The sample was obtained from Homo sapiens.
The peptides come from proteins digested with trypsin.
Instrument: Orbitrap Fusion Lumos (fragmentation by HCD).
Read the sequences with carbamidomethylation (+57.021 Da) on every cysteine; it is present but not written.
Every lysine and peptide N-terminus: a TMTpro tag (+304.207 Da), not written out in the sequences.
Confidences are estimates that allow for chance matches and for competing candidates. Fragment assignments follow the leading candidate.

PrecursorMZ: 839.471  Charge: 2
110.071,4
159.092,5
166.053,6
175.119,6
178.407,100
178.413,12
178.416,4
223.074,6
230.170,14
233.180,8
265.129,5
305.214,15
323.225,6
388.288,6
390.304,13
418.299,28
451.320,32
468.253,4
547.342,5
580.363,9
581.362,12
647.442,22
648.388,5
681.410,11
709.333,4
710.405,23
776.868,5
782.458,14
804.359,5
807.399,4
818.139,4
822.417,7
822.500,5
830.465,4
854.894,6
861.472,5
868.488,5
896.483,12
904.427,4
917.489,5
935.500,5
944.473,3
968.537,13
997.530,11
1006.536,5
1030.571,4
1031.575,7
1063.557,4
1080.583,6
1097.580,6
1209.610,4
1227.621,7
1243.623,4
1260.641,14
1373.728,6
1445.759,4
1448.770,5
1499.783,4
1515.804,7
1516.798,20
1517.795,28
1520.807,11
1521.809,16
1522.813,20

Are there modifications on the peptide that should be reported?
No, none to report.

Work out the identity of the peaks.
159.092 = immonium W; 305.214 = whole tag; 390.304 = a1; 418.299 = b1; 451.320 = y1; 580.363 = y2; 581.362 = b2; 681.410 = y3; 710.405 = b3; 782.458 = y4; 830.465 = prec-H2O++; 868.488 = a4; 896.483 = b4; 968.537 = y5; 997.530 = b5; 1097.580 = y6; 1209.610 = b7-H2O; 1227.621 = b7; 1243.623 = y7-NH3; 1260.641 = y7

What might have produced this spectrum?
  LYEWTTEK (prob. 0.99)
Further peaks fit a co-eluting peptide: SSDDLLAGM(ox)AGGVTVTNGVK/3 at m/z 839.45, with 709.333 = b4; 822.417 = b5; 822.500 = y5; 935.500 = b6; 1006.536 = b7; 1063.557 = b8